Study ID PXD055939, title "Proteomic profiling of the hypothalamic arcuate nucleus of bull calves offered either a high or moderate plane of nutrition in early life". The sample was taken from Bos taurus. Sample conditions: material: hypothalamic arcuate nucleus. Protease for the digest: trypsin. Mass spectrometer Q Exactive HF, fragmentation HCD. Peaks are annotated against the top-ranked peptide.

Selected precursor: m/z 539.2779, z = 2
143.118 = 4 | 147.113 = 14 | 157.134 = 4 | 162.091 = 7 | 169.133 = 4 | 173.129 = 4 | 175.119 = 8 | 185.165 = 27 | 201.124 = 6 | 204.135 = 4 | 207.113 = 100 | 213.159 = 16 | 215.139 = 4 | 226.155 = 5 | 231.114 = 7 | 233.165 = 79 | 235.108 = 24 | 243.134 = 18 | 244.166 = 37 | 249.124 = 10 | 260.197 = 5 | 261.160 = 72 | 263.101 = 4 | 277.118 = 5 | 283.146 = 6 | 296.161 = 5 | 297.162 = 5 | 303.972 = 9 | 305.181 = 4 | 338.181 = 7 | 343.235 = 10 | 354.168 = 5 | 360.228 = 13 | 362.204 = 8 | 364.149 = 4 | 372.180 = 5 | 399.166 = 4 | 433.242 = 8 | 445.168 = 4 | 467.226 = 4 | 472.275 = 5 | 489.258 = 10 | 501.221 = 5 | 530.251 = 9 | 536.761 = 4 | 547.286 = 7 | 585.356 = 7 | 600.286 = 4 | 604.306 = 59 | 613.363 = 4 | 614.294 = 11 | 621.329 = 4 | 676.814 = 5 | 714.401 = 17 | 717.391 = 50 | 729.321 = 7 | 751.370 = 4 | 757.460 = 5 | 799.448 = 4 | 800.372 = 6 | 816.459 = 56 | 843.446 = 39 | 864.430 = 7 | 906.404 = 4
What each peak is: 147.113 -> y1 | 207.113 -> a2 | 226.155 -> y2-H2O | 235.108 -> b2 | 244.166 -> y2 | 343.235 -> y3 | 364.149 -> b3 | 472.275 -> y4 | 501.221 -> internal EELE | 585.356 -> y5 | 714.401 -> y6 | 843.446 -> y7
What it could be:
1) SFEELEVPK, almost certain
Molecular formula: C49H76N10O17 | Mass error: +2.1 ppm | Bond coverage: 7 of 8 | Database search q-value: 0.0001 | Precursor neutral mass: 1076.541 Da